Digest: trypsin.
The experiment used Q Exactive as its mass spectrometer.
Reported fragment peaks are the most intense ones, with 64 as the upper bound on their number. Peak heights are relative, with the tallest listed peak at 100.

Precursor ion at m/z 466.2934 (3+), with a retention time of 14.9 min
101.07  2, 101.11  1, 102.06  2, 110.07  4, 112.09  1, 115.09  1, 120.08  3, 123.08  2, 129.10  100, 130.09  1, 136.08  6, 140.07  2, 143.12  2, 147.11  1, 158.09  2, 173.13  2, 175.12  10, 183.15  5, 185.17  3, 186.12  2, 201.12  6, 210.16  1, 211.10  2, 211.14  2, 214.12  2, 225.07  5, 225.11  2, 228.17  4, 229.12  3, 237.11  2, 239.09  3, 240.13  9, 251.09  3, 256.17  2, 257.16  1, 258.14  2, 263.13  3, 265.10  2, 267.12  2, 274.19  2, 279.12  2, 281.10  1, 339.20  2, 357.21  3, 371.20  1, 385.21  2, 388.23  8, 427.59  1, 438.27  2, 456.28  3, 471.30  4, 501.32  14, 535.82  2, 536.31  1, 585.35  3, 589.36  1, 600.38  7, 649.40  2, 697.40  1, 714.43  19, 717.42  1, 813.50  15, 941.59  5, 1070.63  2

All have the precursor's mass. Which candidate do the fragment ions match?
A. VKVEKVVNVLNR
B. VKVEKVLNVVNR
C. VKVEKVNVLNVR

C, that is, VKVEKVNVLNVR.

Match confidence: 99%
Identified fragments:
imm. K: 101.11
imm. E: 102.06
imm. R-NH3: 112.09
y1-NH3: 158.09
y1: 175.12
b2-H2O: 210.16
b2-NH3: 211.14
b2: 228.17
y2-NH3: 257.16
y2: 274.19
internal KVE-H2O: 339.20
internal KVE: 357.21
y3-NH3: 371.20
y3: 388.23
b4-H2O: 438.27
b4: 456.28
y8²⁺: 471.30
y4: 501.32
y9²⁺: 535.82
y10²⁺: 585.35
y5: 600.38
y11²⁺: 649.40
y6-NH3: 697.40
y6: 714.43
y7: 813.50
y8: 941.59
y9: 1070.63